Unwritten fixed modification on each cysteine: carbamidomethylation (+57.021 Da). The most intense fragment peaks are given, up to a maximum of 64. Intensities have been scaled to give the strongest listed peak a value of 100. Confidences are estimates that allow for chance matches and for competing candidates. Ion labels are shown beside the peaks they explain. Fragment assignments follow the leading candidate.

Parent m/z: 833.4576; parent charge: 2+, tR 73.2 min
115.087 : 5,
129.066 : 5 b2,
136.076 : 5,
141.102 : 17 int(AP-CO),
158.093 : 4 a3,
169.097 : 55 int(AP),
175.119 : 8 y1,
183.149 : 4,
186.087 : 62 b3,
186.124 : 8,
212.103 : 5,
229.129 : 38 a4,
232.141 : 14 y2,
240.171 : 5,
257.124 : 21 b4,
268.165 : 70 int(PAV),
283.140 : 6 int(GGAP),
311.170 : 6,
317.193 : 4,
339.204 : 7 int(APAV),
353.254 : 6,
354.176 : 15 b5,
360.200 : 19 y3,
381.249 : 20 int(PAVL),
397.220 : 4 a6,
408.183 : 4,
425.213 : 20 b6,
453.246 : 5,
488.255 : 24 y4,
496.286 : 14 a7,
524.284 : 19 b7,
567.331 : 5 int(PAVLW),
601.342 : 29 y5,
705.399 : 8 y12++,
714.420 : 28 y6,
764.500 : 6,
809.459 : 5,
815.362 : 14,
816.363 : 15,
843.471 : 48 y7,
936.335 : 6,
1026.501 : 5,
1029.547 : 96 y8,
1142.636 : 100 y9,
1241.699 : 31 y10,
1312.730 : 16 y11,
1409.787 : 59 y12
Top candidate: AGGAPAVLWELLQQGR
Certainty: 0.99
Other contenders: -
Elemental formula: C75H120N22O21 | Theoretical neutral mass: 1664.8998 Da | Precursor mass error: +0.5 ppm | Cleavages seen: 14 of 15 | From protein: D-xylonate dehydratase (xylD, Q9A9Z2) | Order not shown by the fragments: A1-G2

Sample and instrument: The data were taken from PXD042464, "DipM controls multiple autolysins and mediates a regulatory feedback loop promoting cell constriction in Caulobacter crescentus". The sample is from Caulobacter vibrioides. Sample conditions: strain: NA1000 derivative; material: cells; extract: anti-FLAG co-immunoprecipitation after formaldehyde crosslinking. Enzyme: trypsin. The instrument was Q Exactive Plus, and the fragmentation method was HCD.